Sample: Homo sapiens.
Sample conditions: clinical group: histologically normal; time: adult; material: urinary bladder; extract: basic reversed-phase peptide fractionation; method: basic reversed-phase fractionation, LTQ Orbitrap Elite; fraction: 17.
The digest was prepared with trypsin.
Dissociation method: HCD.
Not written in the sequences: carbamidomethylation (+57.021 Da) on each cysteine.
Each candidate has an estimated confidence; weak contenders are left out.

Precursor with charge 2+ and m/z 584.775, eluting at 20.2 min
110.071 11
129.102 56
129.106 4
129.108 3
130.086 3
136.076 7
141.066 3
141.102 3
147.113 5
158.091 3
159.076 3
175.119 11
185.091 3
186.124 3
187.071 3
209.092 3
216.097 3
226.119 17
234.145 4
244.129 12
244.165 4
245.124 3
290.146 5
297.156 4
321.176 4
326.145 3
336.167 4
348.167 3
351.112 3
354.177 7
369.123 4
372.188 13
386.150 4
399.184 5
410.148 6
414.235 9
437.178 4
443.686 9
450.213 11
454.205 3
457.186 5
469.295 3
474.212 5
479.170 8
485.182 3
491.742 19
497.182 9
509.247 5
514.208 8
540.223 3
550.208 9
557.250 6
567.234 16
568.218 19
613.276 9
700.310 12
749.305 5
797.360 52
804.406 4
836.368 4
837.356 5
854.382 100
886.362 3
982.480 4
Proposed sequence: AN[Deamidated]KGPSYGMSR
Assignment confidence: 0.99
Calculated mass: 1167.5343 Da; Share of listed intensity explained: 54%; Backbone bonds with an ion: 8 of 10; Protein match: Transgelin (TAGLN, Q01995); Residues: 2-12
Ions assigned:
ion	m/z
imm. Y	136.076
y1-NH3	158.091
a2	159.076
y1	175.119
PS internal	185.091
KG internal	186.124
b2	187.071
b5-H2O++	226.119
N[Deamidated]K internal	244.129
y2-NH3	245.124
b3-H2O	297.156
b4-H2O	354.177
b4	372.188
y7++	399.184
y4	450.213
b9++	454.205
y9++	491.742
y5	613.276
y6	700.310
y7	797.360
y8-H2O	836.368
y8-NH3	837.356
y8	854.382
y9	982.480